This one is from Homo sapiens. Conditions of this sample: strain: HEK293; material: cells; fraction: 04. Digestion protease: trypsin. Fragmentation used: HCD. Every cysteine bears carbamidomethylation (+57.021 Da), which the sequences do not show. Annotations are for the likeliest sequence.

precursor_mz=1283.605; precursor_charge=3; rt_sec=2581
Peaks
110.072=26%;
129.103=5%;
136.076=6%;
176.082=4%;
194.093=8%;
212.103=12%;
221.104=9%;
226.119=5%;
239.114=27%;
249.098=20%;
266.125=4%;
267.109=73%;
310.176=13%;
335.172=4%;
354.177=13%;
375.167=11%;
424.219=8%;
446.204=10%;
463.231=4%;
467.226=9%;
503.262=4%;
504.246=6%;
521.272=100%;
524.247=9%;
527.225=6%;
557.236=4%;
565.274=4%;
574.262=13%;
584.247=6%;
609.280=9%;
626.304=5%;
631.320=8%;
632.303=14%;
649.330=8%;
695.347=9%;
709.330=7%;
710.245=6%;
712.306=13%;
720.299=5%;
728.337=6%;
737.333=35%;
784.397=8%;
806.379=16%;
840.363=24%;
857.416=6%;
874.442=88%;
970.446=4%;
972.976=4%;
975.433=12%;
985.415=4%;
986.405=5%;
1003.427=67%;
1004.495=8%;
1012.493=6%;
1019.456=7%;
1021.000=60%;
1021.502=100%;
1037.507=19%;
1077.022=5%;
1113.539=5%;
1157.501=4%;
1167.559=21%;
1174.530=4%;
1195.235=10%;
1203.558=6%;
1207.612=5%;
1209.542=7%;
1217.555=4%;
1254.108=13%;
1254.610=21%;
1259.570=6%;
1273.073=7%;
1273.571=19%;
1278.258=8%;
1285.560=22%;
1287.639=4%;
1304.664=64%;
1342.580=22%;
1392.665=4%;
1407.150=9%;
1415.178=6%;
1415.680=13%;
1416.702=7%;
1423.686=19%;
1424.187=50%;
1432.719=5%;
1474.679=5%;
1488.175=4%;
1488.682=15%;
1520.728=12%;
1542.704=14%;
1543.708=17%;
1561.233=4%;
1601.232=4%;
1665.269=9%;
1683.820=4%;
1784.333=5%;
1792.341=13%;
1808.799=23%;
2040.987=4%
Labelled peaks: 310.176 (y2 +YK) | 424.219 (y3 +N) | 521.272 (y4 +P) | 649.330 (y5 +Q) | 874.442 (y7 +PQ) | 1037.507 (y8 +Y) | 1207.612 (y10 +GL) | 1304.664 (y11 +P) | 1432.719 (y12 +Q) | 1683.820 (y15 +GGH) | 2040.987 (y18 +PPY) | 1021.000 (y18²⁺) | 1113.539 (y20²⁺ +GQ) | 1254.108 (y23²⁺ +PPS) | 1423.686 (y27²⁺) | 267.109 (b2 +HE) | 527.225 (b4 +PY) | 584.247 (b5 +G) | 712.306 (b6 +Q) | 840.363 (b7 +Q) | 1003.427 (b8 +Y) | 1157.501 (b10 +PG) | 1285.560 (b11 +Q) | 1342.580 (b12 +G) | 1808.799 (b17) | 1273.073 (b24²⁺) | 1488.175 (b28²⁺) | 129.103 (y1-H2O) | 503.262 (y4-H2O) | 504.246 (y4-NH3) | 632.303 (y5-NH3) | 857.416 (y7-NH3) | 1287.639 (y11-NH3) | 1012.493 (y18-NH3²⁺) | 1415.178 (y27-NH3²⁺) | 249.098 (b2-H2O) | 985.415 (b8-H2O) | 986.405 (b8-NH3) | 239.114 (a2) | 975.433 (a8) | 212.103 (int(PN)) | 226.119 (int(QP)) | 266.125 (int(HQ)) | 354.177 (int(PQQ)) | 375.167 (int(PNY)) | 446.204 (int(PYGQ)) | 467.226 (int(PPSGQ)) | 565.274 (int(PQQPN)) | 574.262 (int(PYGQQ)) | 609.280 (int(PPYGGH)) | 728.337 (int(PQQPNY)) | 110.072 (immonium H) | 136.076 (immonium Y) | 1021.502 (y18²⁺+i) | 1254.610 (y23²⁺+i) | 1273.571 (b24²⁺+i) | 1415.680 (y27-NH3²⁺+i) | 1424.187 (y27²⁺+i) | 1488.682 (b28²⁺+i)
Matches:
  HEPYGQQYPGQGPPSGQPPYGGHQPGLYPQQPNYK, probability 99%
Mods: none
Molecular formula: C175H242N48O52
Calculated monoisotopic mass: 3847.7768 Da
Matched intensity: 77%
Protein match: AT-rich interactive domain-containing protein 1B (ARID1B, Q8NFD5)
Position in protein: 1409-1443
Neutral mass: 3847.793 Da